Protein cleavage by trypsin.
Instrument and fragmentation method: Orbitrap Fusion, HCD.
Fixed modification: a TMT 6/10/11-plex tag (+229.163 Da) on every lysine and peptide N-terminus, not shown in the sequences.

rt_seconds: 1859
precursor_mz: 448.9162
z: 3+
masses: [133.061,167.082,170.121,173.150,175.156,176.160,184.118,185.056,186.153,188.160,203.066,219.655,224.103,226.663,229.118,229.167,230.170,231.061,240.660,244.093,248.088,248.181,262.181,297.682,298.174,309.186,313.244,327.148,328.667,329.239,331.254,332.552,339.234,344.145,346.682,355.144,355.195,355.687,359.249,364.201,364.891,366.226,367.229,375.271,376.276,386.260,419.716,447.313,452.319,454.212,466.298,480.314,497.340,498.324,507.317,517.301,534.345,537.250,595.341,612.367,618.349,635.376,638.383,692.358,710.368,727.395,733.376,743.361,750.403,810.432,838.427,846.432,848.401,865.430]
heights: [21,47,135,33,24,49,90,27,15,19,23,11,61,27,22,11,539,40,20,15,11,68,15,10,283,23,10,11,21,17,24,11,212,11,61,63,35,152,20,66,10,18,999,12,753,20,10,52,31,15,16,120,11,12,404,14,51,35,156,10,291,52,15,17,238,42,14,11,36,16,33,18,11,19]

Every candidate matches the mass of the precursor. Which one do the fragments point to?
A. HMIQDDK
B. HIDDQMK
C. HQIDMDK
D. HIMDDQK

B, HIDDQMK.

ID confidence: 99%
Labelled peaks: 367.229 = b1, 376.276 = y1, 230.170 = intact tag, 507.317 = y2, 618.349 = y3-NH3, 298.174 = b3²⁺, 710.368 = b4, 339.234 = a1, 595.341 = b3, 355.687 = b4²⁺, 480.314 = b2, 184.118 = b1²⁺, 346.682 = b4-H2O²⁺, 635.376 = y3, 231.061 = internal DD, 750.403 = y4, 838.427 = b5, 452.319 = a2, 203.066 = internal DD-CO, 229.118 = internal ID, 359.249 = y1-NH3, 240.660 = b2²⁺, 865.430 = y5, 692.358 = b4-H2O, 810.432 = a5, 244.093 = internal DQ, 733.376 = y4-NH3, 848.401 = y5-NH3, 344.145 = internal IDD, 419.716 = b5²⁺